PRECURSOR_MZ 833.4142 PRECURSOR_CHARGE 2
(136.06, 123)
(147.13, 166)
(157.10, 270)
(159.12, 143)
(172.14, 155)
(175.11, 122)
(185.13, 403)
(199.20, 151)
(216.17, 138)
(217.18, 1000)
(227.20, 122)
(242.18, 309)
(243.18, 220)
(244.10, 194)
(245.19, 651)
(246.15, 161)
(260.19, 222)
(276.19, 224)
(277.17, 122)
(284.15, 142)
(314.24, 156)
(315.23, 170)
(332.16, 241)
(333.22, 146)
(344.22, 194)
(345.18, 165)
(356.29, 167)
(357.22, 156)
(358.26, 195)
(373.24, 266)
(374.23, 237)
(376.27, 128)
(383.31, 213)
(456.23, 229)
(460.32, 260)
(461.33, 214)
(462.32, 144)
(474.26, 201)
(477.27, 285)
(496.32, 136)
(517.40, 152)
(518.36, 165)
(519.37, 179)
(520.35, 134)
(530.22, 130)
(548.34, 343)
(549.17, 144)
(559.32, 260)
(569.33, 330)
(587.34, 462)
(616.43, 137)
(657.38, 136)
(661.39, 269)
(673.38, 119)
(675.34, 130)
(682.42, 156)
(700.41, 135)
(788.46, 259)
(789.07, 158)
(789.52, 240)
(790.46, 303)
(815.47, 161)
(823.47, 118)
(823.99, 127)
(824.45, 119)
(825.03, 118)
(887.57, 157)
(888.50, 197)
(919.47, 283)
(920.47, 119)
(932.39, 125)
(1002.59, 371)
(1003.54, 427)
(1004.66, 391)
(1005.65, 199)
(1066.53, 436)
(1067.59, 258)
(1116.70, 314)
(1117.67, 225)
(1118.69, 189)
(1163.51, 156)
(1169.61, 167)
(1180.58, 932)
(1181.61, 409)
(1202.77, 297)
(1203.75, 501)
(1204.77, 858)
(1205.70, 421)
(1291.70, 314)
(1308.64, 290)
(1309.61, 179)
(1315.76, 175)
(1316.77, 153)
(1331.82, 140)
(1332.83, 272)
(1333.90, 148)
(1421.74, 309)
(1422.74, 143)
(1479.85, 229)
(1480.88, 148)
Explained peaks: 217.18 a2 | 1180.58 y10 | 245.19 b2 | 1066.53 y9 | 1181.61 y10 13C | 548.34 y5 | 1421.74 y12 | 790.46 y7 | 1308.64 y11 | 477.27 y4 | 919.47 y8 | 661.39 y6 | 460.32 y8^2 or y4-NH3 | 1067.59 y9 13C | 358.26 b3 | 1309.61 y11 13C | 147.13 y1 | 1163.51 y10-NH3 | 549.17 y5 13C | 1422.74 y12 13C | 376.27 y3 | 227.20 b2-H2O | 920.47 y8 13C | 824.45 parent-H2O^2
Candidate: MIIQNFEELATNDK
Match confidence: near certain
Molecular formula: C72H116N18O25S
Precursor mass error: +3.5 ppm
Bond coverage: 11 of 13
Precursor neutral mass: 1664.814 Da
Order not shown by the fragments: M1-I2, N12-D13

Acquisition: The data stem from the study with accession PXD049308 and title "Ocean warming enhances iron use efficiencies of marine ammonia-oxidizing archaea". Source organism: Nitrosopumilus maritimus SCM1. The sample: strain: SCM1; material: whole cells; medium: trace metal clean medium with 1 mM ammonia. Proteolysis was carried out with trypsin. Spectrometer: Orbitrap Fusion. Fragment tolerance: 0.5 m/z.